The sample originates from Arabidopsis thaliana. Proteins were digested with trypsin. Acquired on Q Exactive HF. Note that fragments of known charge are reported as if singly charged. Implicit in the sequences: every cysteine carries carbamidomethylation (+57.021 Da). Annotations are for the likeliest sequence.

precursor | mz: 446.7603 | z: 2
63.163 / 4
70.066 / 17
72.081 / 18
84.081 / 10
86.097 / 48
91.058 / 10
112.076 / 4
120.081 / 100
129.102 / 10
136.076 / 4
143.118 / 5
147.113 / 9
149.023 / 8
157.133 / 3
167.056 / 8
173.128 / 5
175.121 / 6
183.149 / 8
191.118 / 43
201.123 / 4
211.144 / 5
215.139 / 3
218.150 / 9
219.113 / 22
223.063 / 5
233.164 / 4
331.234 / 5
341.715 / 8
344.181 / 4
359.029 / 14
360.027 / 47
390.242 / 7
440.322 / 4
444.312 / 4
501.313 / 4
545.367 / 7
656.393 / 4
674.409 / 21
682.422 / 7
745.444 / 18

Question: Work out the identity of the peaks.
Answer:
y1 +K: 147.113
y2 +A: 218.150
y3 +L: 331.234
y4 +L: 444.312
y5 +T: 545.367
y6 +E: 674.409
y7 +A: 745.444
b2 +FA: 219.113
y1-H2O: 129.102
y2-NH3: 201.123
y6-H2O: 656.393
a2: 191.118
internal TL: 215.139
internal ETL: 344.181
imm. K-NH3: 84.081
imm. L/I: 86.097
imm. F: 120.081

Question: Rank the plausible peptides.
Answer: FAETLLAK (high)

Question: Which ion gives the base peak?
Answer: m/z 120.081 is imm. F: the immonium ion of phenylalanine.

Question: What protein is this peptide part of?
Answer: Serine hydroxymethyltransferase 2, mitochondrial (SHM2, Q94C74), residues 366 to 373; it is shared, with other genes numbering 1.

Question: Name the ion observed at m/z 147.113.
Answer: Peak m/z 147.113 -> y1: the last residue (K), charge 1+.